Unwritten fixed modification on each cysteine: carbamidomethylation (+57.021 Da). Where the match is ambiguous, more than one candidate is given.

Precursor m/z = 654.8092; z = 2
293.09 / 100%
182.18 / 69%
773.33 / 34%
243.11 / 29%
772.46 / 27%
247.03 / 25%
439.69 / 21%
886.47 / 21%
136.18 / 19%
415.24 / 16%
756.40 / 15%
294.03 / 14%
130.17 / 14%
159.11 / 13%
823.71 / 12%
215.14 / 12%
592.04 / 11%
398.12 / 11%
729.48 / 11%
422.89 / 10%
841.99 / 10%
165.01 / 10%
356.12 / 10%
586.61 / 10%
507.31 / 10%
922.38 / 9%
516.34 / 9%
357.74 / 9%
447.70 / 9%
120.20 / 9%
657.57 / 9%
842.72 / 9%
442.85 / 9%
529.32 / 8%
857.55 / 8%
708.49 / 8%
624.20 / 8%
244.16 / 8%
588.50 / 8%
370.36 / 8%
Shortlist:
1. [Carbamyl]-HYALEDIIEY - very likely
PTMs: carbamylation on the N-terminus | Monoisotopic mass: 1307.6034 Da | Intensity explained: 36% | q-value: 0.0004 | Protein match: Formaldehyde activating enzyme homolog (fae, A0A2N9AUZ8) | Residues: 173-182 | Species: Methylorubrum extorquens | Stretches of unproven order: H1-A3, L4-E5, I7-E9
Matched peaks:
293.09 / 100% (y2-H2O)
182.18 / 69% (y1)
773.33 / 34% (unknown)
243.11 / 29% (unknown)
772.46 / 27% (b6)
247.03 / 25% (unknown)
439.69 / 21% (unknown)
886.47 / 21% (unknown)
136.18 / 19% (Imm-Y)
415.24 / 16% (b3)
756.40 / 15% (unknown)
294.03 / 14% (unknown)
130.17 / 14% (unknown)
159.11 / 13% (unknown)
823.71 / 12% (unknown)
215.14 / 12% (unknown)
592.04 / 11% (unknown)
398.12 / 11% (unknown)
729.48 / 11% (unknown)
422.89 / 10% (unknown)
841.99 / 10% (unknown)
165.01 / 10% (unknown)
356.12 / 10% (unknown)
586.61 / 10% (unknown)
507.31 / 10% (unknown)
922.38 / 9% (unknown)
516.34 / 9% (unknown)
357.74 / 9% (unknown)
447.70 / 9% (unknown)
120.20 / 9% (unknown)
657.57 / 9% (b5)
842.72 / 9% (unknown)
442.85 / 9% (unknown)
529.32 / 8% (unknown)
857.55 / 8% (unknown)
708.49 / 8% (unknown)
624.20 / 8% (unknown)
244.16 / 8% (unknown)
588.50 / 8% (unknown)
370.36 / 8% (unknown)

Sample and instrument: Organism of origin: Methylorubrum extorquens PA1. Experimental condition: strain: PA1; material: bacterial cells. The digesting enzyme was trypsin. Instrument: Orbitrap Fusion; fragmentation: HCD. Fragment m/z values are accurate only to about 0.5.